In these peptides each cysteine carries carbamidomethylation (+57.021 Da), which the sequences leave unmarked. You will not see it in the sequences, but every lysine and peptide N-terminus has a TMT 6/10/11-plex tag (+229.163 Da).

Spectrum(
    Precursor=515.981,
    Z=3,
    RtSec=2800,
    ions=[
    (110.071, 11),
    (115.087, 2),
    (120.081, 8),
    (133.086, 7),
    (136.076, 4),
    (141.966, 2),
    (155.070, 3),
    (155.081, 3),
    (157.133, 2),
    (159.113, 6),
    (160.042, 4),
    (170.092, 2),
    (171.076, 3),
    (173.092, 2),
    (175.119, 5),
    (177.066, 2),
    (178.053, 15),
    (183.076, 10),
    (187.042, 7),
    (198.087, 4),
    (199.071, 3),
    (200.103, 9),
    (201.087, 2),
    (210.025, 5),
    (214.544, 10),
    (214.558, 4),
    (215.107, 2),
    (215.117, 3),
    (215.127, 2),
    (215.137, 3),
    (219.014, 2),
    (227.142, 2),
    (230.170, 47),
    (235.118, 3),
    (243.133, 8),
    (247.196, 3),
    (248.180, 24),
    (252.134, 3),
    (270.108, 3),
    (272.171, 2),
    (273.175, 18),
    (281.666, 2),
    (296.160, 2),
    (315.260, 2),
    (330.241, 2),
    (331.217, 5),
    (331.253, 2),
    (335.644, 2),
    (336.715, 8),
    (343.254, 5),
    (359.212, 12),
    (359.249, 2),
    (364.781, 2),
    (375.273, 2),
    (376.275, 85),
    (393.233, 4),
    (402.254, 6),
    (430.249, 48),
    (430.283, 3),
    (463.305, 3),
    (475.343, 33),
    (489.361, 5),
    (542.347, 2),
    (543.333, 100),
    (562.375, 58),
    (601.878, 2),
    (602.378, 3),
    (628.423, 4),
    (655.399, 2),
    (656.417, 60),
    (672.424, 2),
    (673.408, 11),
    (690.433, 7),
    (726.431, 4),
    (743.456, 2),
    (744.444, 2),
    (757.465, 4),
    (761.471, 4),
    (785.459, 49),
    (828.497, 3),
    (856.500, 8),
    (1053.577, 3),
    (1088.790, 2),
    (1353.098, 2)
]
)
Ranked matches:
1) EAILEAQSVK (99%)
Mods: only the fixed ones
Share of listed intensity explained: 75%
Backbone bonds with an ion: 9 of 9
Peak annotations: 173.09 = internal-EA-28; 183.08 = internal-EA-18; 200.10 = internal-AQ; 201.09 = internal-EA; 215.14 = internal-LE-28; 230.17 = tag ion; 243.13 = internal-LE; 273.18 = y3-17^2+; 331.22 = a1; 336.72 = y4-18^2+; 359.21 = b1; 359.25 = y1-17; 376.28 = y1; 402.25 = a2; 430.25 = b2; 475.34 = y2; 543.33 = b3; 562.38 = y3; 628.42 = a4; 656.42 = b4; 672.42 = y4-18; 673.41 = y4-17; 690.43 = y4; 743.46 = y5-18; 744.44 = y5-17; 757.47 = a5; 761.47 = y5; 785.46 = b5; 828.50 = a6; 856.50 = b6; 1053.58 = b8-18

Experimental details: enzyme=trypsin.